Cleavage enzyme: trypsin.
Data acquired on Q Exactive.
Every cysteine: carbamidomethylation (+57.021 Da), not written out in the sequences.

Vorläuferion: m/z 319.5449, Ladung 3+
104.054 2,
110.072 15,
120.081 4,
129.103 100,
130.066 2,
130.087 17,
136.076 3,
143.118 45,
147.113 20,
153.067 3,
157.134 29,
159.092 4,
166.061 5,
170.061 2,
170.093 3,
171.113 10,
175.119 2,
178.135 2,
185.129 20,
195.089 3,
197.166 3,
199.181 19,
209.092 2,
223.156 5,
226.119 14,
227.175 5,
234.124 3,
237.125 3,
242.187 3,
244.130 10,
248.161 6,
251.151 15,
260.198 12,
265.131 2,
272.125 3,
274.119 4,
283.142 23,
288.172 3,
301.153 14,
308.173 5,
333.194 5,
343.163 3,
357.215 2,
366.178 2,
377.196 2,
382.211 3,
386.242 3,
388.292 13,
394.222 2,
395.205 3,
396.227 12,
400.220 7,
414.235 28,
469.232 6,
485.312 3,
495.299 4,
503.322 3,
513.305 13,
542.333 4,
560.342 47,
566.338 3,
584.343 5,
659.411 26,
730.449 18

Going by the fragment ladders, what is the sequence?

The precursor has m/z 319.5449 and charge 3+, which gives a neutral mass of 955.613 Da.

y ions, from the C-terminus, starting at water plus a proton (19.018):
y1 147.113: +128.095 = K
y2 260.198: +113.085 = L/I
y3 388.292: +128.094 = K
y4 503.322: +115.030 = D
y5 560.342: +57.020 = G
y6 659.411: +99.069 = V
y7 730.449: +71.038 = A
From the last y ion to the intact peptide (MH+): 226.17 = possibly L/I + L/I

That gives [226.17]AVGDKLK; these steps do not settle the rest. L is written for L/I.

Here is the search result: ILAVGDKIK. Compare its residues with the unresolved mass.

The gap of 226.17 is IL, calculated 226.168.
Total: 955.607 Da calculated, 955.613 Da from the precursor.

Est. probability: 99%
Ion assignments: y1-H2O = 129.103, y1-NH3 = 130.087, y1 = 147.113, a2 = 199.181, b2 = 227.175, y2-H2O = 242.187, y2 = 260.198, internal-VGD = 272.125, internal-GDK = 301.153, internal-AVGD = 343.163, y7-NH3^2+ = 357.215, y3 = 388.292, internal-VGDK = 400.220, internal-GDKI = 414.235, y4-H2O = 485.312, y4 = 503.322, y5-H2O = 542.333, y5 = 560.342, y6 = 659.411, y7 = 730.449